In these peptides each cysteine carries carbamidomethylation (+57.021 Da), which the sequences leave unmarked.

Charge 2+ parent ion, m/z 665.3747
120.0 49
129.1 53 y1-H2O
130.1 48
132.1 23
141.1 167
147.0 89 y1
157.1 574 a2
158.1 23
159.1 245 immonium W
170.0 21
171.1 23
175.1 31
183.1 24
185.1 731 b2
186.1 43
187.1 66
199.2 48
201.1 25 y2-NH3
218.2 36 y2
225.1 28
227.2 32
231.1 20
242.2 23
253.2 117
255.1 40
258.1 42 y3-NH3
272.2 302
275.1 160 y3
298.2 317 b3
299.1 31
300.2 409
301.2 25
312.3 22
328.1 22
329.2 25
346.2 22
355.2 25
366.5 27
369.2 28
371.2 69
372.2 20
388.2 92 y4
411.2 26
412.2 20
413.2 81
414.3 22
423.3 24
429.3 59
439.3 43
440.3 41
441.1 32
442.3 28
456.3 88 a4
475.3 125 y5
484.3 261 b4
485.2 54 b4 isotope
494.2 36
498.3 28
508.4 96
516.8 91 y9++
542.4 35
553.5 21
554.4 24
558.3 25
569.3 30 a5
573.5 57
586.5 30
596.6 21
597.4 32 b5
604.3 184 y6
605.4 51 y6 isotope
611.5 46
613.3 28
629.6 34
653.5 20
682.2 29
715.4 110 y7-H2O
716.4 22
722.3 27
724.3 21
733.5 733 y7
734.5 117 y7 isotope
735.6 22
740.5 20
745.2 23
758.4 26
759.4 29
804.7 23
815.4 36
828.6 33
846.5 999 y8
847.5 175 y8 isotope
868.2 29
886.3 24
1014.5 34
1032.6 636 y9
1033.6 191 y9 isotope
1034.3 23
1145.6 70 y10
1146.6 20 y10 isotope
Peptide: AIIWLEESLGAK
Match confidence: firm
Formula: C62H100N14O18; Calculated monoisotopic mass: 1328.7340 Da; Error: +0.6 ppm; Explained intensity: 67%; Backbone bonds with an ion: 10 of 11; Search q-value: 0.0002; Neutral mass: 1328.735 Da; Residues whose order the peaks leave open: A1-I2

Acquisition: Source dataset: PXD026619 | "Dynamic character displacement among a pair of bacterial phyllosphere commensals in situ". Species listed for the study: Rhizobium sp. Leaf68 and Sphingomonas sp. Leaf257. The protease used was trypsin. How were the spectra acquired? On Orbitrap Fusion, using HCD. Fragment tolerance: 0.5 m/z.